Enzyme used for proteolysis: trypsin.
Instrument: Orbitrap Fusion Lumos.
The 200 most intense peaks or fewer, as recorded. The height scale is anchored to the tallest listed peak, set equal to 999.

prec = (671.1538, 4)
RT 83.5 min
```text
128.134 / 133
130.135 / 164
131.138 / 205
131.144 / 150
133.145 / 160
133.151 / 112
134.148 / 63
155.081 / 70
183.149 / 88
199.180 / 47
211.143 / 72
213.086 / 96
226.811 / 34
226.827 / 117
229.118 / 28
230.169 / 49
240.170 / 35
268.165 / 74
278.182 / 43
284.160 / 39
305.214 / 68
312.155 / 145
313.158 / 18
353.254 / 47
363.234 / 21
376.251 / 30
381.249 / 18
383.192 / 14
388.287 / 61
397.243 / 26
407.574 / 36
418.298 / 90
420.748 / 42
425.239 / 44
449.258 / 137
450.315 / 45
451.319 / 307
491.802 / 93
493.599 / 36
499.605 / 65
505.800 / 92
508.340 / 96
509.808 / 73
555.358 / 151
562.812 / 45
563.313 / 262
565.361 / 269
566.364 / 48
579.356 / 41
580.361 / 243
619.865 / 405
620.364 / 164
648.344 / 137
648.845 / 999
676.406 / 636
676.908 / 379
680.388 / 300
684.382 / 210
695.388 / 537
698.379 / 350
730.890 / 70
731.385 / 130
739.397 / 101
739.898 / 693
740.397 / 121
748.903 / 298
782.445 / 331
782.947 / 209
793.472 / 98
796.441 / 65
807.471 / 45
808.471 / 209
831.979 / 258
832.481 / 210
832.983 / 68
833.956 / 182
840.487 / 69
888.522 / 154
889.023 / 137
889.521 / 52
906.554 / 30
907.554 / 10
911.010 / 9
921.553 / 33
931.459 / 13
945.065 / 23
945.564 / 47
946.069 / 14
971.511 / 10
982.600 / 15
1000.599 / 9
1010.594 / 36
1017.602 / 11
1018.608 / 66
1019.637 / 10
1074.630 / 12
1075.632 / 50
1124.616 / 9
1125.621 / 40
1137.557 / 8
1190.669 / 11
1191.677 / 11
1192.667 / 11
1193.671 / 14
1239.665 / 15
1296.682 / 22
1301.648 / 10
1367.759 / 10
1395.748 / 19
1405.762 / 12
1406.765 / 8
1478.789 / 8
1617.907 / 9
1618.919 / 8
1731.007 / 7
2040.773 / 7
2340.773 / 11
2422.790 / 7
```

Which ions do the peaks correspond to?
m/z 451.319: y1 +K(tmtpro)
m/z 508.340: y2 +G
m/z 565.361: y3 +G
m/z 680.388: y4 +D
m/z 793.472: y5 +I
m/z 397.243: y5^2
m/z 906.554: y6 +L
m/z 1019.637: y7 +I
m/z 376.251: b1 +(tmtpro)-A
m/z 619.865: b6^2
m/z 676.406: b7^2 +I
m/z 782.445: b9^2 +PD
m/z 831.979: b10^2 +V
m/z 888.522: b11^2 +I
m/z 945.065: b12^2 +L
m/z 312.155: int(PDV)
m/z 425.239: int(IPDV)
m/z 305.214: tag ion
m/z 128.134: reporter
m/z 130.135: reporter
m/z 131.138: reporter
m/z 131.144: reporter
m/z 133.145: reporter
m/z 133.151: reporter
m/z 134.148: reporter
m/z 313.158: int(PDV) M+1
m/z 566.364: y3 M+1
m/z 620.364: b6^2 M+1
m/z 676.908: b7^2 M+1
m/z 782.947: b9^2 M+1
m/z 832.481: b10^2 M+1
m/z 832.983: b10^2 M+2
m/z 889.023: b11^2 M+1
m/z 889.521: b11^2 M+2
m/z 907.554: y6 M+1
m/z 945.564: b12^2 M+1
m/z 946.069: b12^2 M+2

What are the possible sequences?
{"(tmtpro)-AIDDSK(tmtpro)IPDVILIDGGK(tmtpro)": 0.99}
Looks chimeric with: (tmtpro)-LHIGDGLDNGVTIGPLIDEK(tmtpro)/4 at m/z 671.88, with b2 555.358, y2 580.361, y3 695.388, y4 808.471, b5 840.487, y5 921.553, b7 1010.594, y6 1018.608, y7 1075.632, b8 1125.621, b9 1239.665, b10 1296.682, b11 1395.748